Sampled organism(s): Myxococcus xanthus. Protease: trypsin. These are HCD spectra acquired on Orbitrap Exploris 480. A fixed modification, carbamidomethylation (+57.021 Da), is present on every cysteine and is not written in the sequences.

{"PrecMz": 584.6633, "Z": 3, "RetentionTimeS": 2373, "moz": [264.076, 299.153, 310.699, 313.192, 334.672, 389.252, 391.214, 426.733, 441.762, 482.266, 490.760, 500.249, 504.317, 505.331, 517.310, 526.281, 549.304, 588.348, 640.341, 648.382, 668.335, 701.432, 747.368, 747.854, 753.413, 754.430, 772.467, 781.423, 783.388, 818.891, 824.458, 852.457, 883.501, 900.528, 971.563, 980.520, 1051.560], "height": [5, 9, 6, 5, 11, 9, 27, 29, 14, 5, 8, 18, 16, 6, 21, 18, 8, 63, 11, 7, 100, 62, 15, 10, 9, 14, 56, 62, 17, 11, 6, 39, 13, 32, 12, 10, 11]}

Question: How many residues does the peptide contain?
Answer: 16 amino acid residues.

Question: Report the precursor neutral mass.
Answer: The m/z less the proton mass (1.00728), all multiplied by 3, is 1750.968 Da.

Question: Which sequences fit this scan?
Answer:
* RDDLPALAQALAQTLR [99%]

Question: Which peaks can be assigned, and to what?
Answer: 668.335 [b6], 588.348 [y5], 701.432 [y6], 781.423 [b7], 772.467 [y7], 852.457 [b8], 900.528 [y8], 426.733 [b8++], 391.214 [b7++], 517.310 [y4], 526.281 [b10++], 500.249 [b4], 441.762 [y8-H2O++], 883.501 [y8-NH3], 971.563 [y9], 640.341 [a6], 1051.560 [b10], 334.672 [b6++], 980.520 [b9], 389.252 [y3], 299.153 [b5++], 490.760 [b9++], 824.458 [a8]

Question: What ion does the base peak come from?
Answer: m/z 668.335 represents b6, namely the first 6 residues (RDDLPA), charge 1+.

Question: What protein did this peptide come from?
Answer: AAA family ATPase (BHS09_24590, A0AAE6G3B3), residues 309 to 324.